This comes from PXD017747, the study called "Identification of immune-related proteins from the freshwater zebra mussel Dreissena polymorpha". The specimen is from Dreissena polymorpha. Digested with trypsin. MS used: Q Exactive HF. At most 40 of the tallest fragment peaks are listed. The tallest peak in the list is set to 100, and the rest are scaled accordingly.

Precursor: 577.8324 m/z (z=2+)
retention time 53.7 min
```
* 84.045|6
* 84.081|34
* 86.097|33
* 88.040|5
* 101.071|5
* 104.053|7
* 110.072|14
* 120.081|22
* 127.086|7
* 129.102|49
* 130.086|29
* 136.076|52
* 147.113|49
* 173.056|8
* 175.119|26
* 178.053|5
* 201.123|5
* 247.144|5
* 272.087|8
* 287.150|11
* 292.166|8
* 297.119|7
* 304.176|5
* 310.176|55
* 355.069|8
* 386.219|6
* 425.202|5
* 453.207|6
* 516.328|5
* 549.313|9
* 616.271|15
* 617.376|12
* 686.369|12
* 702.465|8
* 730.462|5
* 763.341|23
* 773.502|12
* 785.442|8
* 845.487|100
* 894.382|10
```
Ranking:
1) FRVLTIDYK (prob. 0.99)
Modified residues: none | Molecular formula: C55H87N13O14 | Calculated monoisotopic mass: 1153.6495 Da | Bond coverage: 6 of 8
Peak annotations:
y1: 147.113
y2: 310.176
y3: 425.202
b2: 304.176
b4: 516.328
b5: 617.376
b6: 730.462
b7: 845.487
y1-H2O: 129.102
y1-NH3: 130.086
y2-H2O: 292.166
b2-NH3: 287.150
b3-NH3: 386.219
a6: 702.465
immonium K-NH3: 84.081
immonium L/I: 86.097
immonium D: 88.040
immonium F: 120.081
immonium Y: 136.076